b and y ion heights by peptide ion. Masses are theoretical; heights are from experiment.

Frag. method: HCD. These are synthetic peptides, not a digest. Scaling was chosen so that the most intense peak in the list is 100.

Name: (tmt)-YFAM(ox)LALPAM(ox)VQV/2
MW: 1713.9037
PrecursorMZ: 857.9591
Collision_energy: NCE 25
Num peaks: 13
246.145 10 y_2
345.213 5 y_3
492.249 2 y_4
611.339 2 b_3
660.339 41 y_6
758.374 3 b_4
773.423 6 y_7
871.459 6 b_5
942.496 25 b_6
1055.580 100 b_7
1223.670 5 b_9
1370.705 6 b_10
1469.773 9 b_11

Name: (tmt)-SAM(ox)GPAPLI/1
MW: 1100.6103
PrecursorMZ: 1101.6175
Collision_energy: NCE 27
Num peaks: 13
317.202 7 b_1
342.239 18 y_3
388.239 19 b_2
510.329 7 y_5
535.275 41 b_3
567.350 6 y_6
592.296 25 b_4
689.349 4 b_5
714.385 10 y_7
760.386 100 b_6
785.423 7 y_8
857.439 3 b_7
970.523 59 b_8

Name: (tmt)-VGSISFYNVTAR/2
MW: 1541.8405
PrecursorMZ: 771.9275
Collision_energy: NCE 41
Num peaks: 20
175.119 100 y_1
246.156 19 y_2
329.239 41 b_1
347.204 15 y_3
386.260 26 b_2
446.272 11 y_4
473.292 60 b_3
560.315 10 y_5
586.376 39 b_4
673.408 82 b_5
723.378 11 y_6
820.477 61 b_6
870.447 11 y_7
957.479 18 y_8
983.540 26 b_7
1070.563 11 y_9
1097.583 31 b_8
1157.595 6 y_10
1214.616 34 y_11
1297.699 2 b_10

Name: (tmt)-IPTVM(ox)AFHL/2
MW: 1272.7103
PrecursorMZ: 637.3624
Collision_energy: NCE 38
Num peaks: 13
132.102 3 y_1
269.161 100 y_2
343.254 85 b_1
416.229 11 y_3
440.307 3 b_2
487.266 5 y_4
541.355 16 b_3
571.815 4 b_8++
640.423 46 b_4
787.459 18 b_5
858.496 30 b_6
931.471 10 y_8
1005.564 19 b_7

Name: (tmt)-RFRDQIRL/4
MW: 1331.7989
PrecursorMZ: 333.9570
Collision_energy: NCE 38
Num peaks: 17
132.102 9 y_1
193.639 29 b_1++
230.485 11 b_3+++
267.173 4 b_2++
268.827 54 b_4+++
288.203 100 y_2
311.514 11 b_5+++
345.224 13 b_3++
386.271 8 b_1
401.287 24 y_3
402.738 28 b_4++
466.767 9 b_5++
474.275 12 y_7++
523.309 8 b_6++
529.346 16 y_4
533.340 9 b_2
644.373 6 y_5

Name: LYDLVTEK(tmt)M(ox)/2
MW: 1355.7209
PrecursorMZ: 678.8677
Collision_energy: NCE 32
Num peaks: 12
166.053 6 y_1
277.155 16 b_2
377.204 3 y_4++
392.182 100 b_3
505.266 10 b_4
523.311 22 y_2
604.334 5 b_5
652.354 23 y_3
753.401 96 y_4
852.470 41 y_5
965.554 10 y_6
1080.581 20 y_7

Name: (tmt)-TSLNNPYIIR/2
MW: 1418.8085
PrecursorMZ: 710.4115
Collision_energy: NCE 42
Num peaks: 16
175.119 89 y_1
288.203 13 y_2
331.218 17 b_1
401.287 12 y_3
418.250 30 b_2
531.334 25 b_3
564.350 2 y_4
645.377 61 b_4
661.403 23 y_5
759.420 100 b_5
775.446 7 y_6
856.473 9 b_6
889.489 7 y_7
1002.573 8 y_8
1019.536 11 b_7
1089.605 13 y_9

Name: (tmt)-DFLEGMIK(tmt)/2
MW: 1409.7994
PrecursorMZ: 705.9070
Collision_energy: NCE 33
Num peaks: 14
345.197 82 b_1
376.276 88 y_1
489.360 36 y_2
492.266 58 b_2
605.350 60 b_3
620.400 13 y_3
677.422 100 y_4
734.392 80 b_4
791.414 26 b_5
806.464 61 y_5
919.548 33 y_6
922.454 56 b_6
1035.538 34 b_7
1066.617 40 y_7

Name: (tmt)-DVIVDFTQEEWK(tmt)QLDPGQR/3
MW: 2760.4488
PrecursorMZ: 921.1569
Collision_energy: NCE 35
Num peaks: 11
175.119 6 y_1
345.197 11 b_1
444.266 10 b_2
457.252 100 y_4
557.350 8 b_3
656.418 4 b_4
771.445 8 b_5
918.513 1 b_6
975.025 1 b_12++
1039.054 1 b_13++
1153.109 14 b_15++

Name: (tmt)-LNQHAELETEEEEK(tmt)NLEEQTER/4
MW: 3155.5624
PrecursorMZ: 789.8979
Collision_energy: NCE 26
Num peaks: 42
175.119 7 y_1
361.711 65 b_4++
397.230 66 b_5++
405.209 1 y_3
457.297 3 b_2
461.751 100 b_6++
518.293 42 b_7++
533.268 4 y_4
582.814 45 b_8++
585.356 29 b_3
633.338 10 b_9++
662.310 6 y_5
664.990 1 y_14+++
688.373 9 y_9++
697.859 9 b_10++
713.704 8 b_14+++
722.415 11 b_4
745.699 2 y_16+++
751.718 7 b_15+++
752.894 10 y_10++
762.381 9 b_11++
791.353 7 y_6
793.452 2 b_5
812.392 2 y_18+++
817.415 13 y_11++
826.902 5 b_12++
832.427 4 b_17+++
858.079 6 y_19+++
875.441 2 b_18+++
881.936 19 y_12++
891.423 4 b_13++
904.437 3 y_7
922.494 2 b_6
946.458 20 y_13++
994.824 2 b_21+++
996.982 47 y_14++
1018.480 4 y_8
1061.503 41 y_15++
1118.045 37 y_16++
1164.621 1 b_8
1182.566 42 y_17++
1218.085 26 y_18++

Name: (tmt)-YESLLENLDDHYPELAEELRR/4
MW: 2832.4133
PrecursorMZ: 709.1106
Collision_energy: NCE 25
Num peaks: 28
175.119 8 y_1
222.656 7 y_3++
287.177 8 y_4++
443.759 12 y_7++
471.581 16 y_11+++
509.923 20 y_12+++
548.266 9 y_13+++
556.807 12 y_9++
585.960 15 y_14+++
609.308 10 b_3
623.974 36 y_15+++
638.338 28 y_10++
666.989 10 y_16+++
706.868 29 y_11++
722.392 55 b_4
764.381 21 y_12++
779.883 10 b_11++
821.895 100 y_13++
835.476 38 b_5
861.415 10 b_12++
878.437 25 y_14++
887.108 16 b_20+++
935.458 46 y_15++
964.519 26 b_6
974.462 14 b_14++
999.979 31 y_16++
1078.562 12 b_7
1131.044 8 b_17++

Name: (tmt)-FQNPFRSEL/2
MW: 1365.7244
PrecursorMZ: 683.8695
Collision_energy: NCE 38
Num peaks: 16
132.102 3 y_1
261.145 1 y_2
348.177 2 y_3
377.239 33 b_1
504.278 7 y_4
505.297 36 b_2
510.285 30 b_6++
553.801 8 b_7++
618.322 32 b_8++
619.340 100 b_3
651.346 2 y_5
716.393 5 b_4
748.399 26 y_6
862.442 14 y_7
863.461 16 b_5
990.500 15 y_8

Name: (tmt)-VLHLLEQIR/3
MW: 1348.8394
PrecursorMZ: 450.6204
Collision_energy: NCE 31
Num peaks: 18
175.119 11 y_1
288.203 3 y_2
290.194 90 b_3++
329.239 20 b_1
346.736 21 b_4++
386.240 1 y_6++
403.279 4 b_5++
416.262 16 y_3
442.323 100 b_2
454.769 4 y_7++
467.800 7 b_6++
531.829 3 b_7++
545.304 59 y_4
579.382 71 b_3
658.388 95 y_5
692.466 4 b_4
771.472 36 y_6
908.531 1 y_7